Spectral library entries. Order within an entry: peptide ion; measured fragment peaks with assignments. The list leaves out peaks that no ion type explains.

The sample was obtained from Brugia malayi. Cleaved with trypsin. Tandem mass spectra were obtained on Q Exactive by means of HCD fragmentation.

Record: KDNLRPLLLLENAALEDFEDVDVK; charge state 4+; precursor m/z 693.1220
102.055	25	E immonium
120.080	100	F immonium
129.102	30	y1-H2O
130.086	12	y1-NH3
147.112	21	y1
199.179	14	internal LL-CO
211.143	8	internal PL
215.138	18	internal LE-CO
227.174	11	internal LL
243.132	12	internal LE
245.076	10	internal ED
246.180	13	y2
277.116	8	internal FE
361.205	10	y3
532.332	10	b9^2+
575.299	10	y5
588.872	14	b10^2+
704.341	12	y6
710.415	23	b12^2+
745.933	24	b13^2+
781.452	34	b14^2+
966.436	16	y8
1095.470	10	y9
ID confidence: very strong, 99%

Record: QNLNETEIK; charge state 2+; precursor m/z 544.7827
101.071	21	a1
102.055	21	E immonium
129.102	54	y1-H2O
130.086	63	y1-NH3
147.113	81	y1
200.139	12	internal NL-CO
213.087	12	internal ET-H2O
225.098	48	b2-H2O
226.082	40	b2-NH3
228.134	16	internal NL
231.097	19	internal ET
243.108	14	b2
244.092	22	internal NE
260.196	59	y2
338.182	11	b3-H2O
339.165	17	b3-NH3
371.228	17	y3-H2O
452.224	14	b4-H2O
490.286	27	y4
535.776	100	parent-H2O^2+
581.267	12	b5-H2O
619.328	19	y5
716.344	11	y6-NH3
733.371	41	y6
811.356	25	b7-H2O
846.454	28	y7
ID confidence: very strong, 99%